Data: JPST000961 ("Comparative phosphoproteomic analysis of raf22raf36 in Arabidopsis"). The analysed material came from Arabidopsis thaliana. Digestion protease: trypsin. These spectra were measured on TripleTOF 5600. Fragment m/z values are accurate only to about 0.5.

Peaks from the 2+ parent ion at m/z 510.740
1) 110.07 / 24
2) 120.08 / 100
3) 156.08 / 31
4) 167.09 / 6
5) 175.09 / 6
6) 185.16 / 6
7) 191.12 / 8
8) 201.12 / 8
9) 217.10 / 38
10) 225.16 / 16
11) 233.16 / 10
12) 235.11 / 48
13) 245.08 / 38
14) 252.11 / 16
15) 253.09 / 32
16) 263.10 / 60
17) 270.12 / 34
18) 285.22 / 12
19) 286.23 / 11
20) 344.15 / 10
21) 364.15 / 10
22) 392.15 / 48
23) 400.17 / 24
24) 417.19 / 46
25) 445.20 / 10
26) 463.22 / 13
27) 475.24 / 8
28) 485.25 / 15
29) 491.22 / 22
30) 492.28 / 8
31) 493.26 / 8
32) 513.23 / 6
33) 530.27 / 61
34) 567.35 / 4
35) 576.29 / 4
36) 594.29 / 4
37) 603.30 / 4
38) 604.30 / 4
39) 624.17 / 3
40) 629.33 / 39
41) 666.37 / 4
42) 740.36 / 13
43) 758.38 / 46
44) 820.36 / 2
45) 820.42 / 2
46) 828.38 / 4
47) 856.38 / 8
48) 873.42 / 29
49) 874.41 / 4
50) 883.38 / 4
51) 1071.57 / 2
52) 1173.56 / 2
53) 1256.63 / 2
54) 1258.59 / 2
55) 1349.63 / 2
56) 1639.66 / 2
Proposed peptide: M[Oxidation]DVEIQNR - medium, 75% or M[Oxidation]DEVIQNR - very low, 25%
Observed mass: 1019.465 Da
Peak labels (best match):
* 120.08 = a1
* 175.09 = y1
* 235.11 = a2
* 245.08 = b2-H2O
* 263.10 = b2
* 344.15 = b3-H2O
* 400.17 = y3-NH3
* 417.19 = y3
* 463.22 = a4
* 491.22 = b4
* 492.28 = b4 M+1
* 513.23 = y4-NH3
* 530.27 = y4
* 576.29 = a5
* 604.30 = b5
* 740.36 = y6-H2O
* 758.38 = y6
* 828.38 = b7-H2O
* 856.38 = y7-NH3
* 873.42 = y7
* 874.41 = y7 M+1